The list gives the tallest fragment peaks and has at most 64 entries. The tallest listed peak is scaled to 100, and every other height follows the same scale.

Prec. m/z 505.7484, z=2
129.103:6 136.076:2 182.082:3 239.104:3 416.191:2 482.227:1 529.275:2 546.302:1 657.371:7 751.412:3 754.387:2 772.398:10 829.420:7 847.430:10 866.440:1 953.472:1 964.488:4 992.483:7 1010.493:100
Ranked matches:
1. GSDRIKDGY, 99%
Calculated monoisotopic mass: 1009.4829 Da
Error: -0.6 ppm
Share of listed intensity explained: 83%
Backbone bonds with an ion: 8 of 8
Source protein: Protein FAM216A (FAM216A, Q8WUB2)
Measured neutral mass: 1009.482 Da
Ion assignments: 136.076 is imm(Y), 182.082 is y1, 239.104 is y2, 416.191 is b4, 482.227 is y4, 529.275 is b5, 657.371 is b6, 751.412 is y6, 754.387 is b7-H2O, 772.398 is b7, 829.420 is b8, 866.440 is y7, 953.472 is y8, 1010.493 is prec

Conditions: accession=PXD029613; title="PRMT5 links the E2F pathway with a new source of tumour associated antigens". Organism(s): Homo sapiens. The sample: strain: HCT116; material: colon cancer cells. Note that the peptides were measured with no protease digestion. Instrument: Orbitrap Fusion Lumos.